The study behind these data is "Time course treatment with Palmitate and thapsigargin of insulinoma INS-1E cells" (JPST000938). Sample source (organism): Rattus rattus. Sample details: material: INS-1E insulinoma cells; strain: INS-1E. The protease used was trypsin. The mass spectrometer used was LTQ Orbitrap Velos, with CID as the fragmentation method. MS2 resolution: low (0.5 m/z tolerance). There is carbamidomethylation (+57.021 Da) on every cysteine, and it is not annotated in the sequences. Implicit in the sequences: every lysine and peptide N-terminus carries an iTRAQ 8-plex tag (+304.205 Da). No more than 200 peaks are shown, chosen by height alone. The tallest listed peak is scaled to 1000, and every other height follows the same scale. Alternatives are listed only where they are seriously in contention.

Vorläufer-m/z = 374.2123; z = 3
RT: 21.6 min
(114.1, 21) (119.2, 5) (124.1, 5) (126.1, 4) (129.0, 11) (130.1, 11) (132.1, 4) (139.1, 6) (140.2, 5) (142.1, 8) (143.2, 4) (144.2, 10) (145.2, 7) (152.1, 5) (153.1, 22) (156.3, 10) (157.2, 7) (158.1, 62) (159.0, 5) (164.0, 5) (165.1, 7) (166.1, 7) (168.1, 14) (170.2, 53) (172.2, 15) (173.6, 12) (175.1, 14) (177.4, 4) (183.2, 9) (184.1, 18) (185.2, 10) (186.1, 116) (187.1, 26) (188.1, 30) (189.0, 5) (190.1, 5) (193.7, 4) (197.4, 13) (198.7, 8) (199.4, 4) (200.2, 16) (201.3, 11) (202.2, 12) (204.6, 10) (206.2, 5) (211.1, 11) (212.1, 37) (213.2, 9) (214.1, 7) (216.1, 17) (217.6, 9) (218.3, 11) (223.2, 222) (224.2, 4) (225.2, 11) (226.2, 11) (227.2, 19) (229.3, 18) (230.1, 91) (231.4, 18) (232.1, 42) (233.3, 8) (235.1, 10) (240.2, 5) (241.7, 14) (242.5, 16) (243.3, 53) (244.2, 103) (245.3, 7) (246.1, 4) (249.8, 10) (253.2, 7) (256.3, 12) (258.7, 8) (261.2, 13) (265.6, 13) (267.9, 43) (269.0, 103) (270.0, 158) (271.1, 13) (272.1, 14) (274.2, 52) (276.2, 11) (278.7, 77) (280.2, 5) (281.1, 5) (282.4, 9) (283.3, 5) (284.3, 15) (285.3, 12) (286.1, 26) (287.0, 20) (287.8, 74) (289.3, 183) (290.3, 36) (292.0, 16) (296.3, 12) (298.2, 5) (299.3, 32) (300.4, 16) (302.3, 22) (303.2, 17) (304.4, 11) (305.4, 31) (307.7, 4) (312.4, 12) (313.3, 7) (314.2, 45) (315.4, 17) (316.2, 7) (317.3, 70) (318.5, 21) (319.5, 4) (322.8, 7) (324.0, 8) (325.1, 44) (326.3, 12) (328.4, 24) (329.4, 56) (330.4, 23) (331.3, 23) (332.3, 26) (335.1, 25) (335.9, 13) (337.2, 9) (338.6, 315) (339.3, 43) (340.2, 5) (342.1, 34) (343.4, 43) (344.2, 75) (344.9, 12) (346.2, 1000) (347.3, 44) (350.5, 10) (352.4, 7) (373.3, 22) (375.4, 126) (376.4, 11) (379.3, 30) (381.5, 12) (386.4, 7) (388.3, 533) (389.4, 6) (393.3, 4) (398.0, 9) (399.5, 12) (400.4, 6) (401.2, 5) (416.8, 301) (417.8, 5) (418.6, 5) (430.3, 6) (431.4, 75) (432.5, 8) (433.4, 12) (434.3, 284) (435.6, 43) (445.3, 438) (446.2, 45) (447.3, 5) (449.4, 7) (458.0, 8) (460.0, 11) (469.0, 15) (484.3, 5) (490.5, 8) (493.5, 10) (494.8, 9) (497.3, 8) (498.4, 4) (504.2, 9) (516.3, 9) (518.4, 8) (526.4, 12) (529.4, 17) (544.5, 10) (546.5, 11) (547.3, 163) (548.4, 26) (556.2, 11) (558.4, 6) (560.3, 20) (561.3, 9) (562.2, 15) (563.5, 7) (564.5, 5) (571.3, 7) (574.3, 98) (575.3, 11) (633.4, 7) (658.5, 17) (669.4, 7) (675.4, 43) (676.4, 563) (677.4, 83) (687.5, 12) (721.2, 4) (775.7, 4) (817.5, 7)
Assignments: 232.1 y2 +GR, 289.3 y3 +G, 346.2 y4 +G, 223.2 y5++ +V, 574.3 y6 +E, 287.8 y6++, 344.2 y7++ +I, 434.3 b1 +E, 547.3 b2 +I, 676.4 b3 +E, 388.3 b4++ +V, 416.8 b5++ +G, 158.1 y1-NH3, 445.3 y5 or b6++, 548.4 b2 iso1, 575.3 y6 iso1, 677.4 b3 iso1
Leading candidate: EIEVGGGR
Estimated probability: 99%
PTMs: only the fixed ones; Precursor error: -3.6 ppm; Matched intensity: 53%; Precursor neutral mass: 1119.615 Da